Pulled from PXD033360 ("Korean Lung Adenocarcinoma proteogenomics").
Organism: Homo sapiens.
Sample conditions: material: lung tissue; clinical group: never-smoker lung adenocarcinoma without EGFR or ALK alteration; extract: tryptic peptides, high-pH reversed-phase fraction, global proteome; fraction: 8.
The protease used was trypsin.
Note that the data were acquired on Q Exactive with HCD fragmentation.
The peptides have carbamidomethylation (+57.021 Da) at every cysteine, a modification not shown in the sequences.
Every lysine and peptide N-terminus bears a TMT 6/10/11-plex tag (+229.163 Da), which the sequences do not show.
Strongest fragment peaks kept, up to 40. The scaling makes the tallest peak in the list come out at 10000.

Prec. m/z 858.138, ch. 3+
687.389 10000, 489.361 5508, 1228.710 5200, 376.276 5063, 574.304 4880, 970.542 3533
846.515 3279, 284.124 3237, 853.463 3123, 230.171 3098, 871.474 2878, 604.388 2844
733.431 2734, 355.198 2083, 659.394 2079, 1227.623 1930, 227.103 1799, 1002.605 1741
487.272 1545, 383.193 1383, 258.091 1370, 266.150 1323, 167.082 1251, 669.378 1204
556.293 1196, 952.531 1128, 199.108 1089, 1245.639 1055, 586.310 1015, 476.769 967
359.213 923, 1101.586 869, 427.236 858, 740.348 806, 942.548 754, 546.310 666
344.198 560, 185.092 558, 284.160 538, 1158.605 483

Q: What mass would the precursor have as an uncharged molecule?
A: M = (m/z − 1.00728) × 3 = 2571.392 Da.

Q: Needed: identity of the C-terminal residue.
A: Lysine, i.e. K.

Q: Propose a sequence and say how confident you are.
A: EQSLPSVMGSVPEGVLEDIK [confident, 99%]

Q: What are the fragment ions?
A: 687.389 = b4; 489.361 = y2; 1228.710 = y9; 376.276 = y1; 574.304 = b3; 970.542 = b7; 846.515 = y5; 284.124 = internal PEG; 853.463 = b6-18; 230.171 = whole tag; 871.474 = b6; 604.388 = y3; 733.431 = y4; 659.394 = a4; 1227.623 = b10-18; 227.103 = internal PE; 1002.605 = y7; 487.272 = b2; 383.193 = internal VPEG; 266.150 = internal PSV-18; 167.082 = internal PS-18; 669.378 = b4-18; 556.293 = b3-18; 952.531 = b7-18; 199.108 = internal PE-28; 1245.639 = b10; 359.213 = b1; 1101.586 = b8; 942.548 = a7; 546.310 = a3; 185.092 = internal PS; 284.160 = internal PSV; 1158.605 = b9

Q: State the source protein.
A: Actin-related protein 10 (ACTR10, Q9NZ32), residues 192 to 211.

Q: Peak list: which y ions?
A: y1, y2, y3, y4, y5, y7 and y9.